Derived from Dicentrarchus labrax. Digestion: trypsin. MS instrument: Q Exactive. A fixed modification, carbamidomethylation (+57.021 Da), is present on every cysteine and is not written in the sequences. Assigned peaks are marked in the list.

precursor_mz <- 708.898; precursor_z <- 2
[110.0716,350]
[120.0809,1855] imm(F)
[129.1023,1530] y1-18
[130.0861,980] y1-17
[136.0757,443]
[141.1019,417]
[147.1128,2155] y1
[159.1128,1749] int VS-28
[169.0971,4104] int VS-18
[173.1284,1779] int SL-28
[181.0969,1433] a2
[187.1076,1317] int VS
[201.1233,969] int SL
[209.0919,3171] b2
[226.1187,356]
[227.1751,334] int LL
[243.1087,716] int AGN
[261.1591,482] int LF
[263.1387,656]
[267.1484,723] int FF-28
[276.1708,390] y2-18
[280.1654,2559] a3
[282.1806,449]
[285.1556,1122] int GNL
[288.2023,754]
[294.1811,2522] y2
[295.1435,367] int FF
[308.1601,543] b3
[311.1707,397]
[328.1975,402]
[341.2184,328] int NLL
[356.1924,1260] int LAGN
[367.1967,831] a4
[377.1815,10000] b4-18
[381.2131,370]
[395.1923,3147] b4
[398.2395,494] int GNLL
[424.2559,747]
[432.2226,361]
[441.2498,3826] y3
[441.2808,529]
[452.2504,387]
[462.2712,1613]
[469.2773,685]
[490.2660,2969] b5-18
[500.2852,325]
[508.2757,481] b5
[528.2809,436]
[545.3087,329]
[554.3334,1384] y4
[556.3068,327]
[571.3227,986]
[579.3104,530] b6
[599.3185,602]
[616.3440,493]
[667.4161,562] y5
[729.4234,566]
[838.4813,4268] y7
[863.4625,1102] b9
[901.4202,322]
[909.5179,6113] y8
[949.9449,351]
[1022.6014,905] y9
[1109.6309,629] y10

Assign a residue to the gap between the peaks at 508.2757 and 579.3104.
The peaks are 71.0347 apart, matching alanine (A) with residue mass 71.0371.

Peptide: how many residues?
The peptide is 13 residues long.

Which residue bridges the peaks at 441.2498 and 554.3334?
The spacing of 113.0836 matches leucine or isoleucine (L/I), whose residue mass is 113.0841.

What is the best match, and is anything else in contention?
[-17.0265]-QPVSLAGNLLFFK
Chance of being right: 0.99
Close rivals: nothing close

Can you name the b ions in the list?
b2, b3, b4, b5, b6 and b9.

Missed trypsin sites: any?
It has none.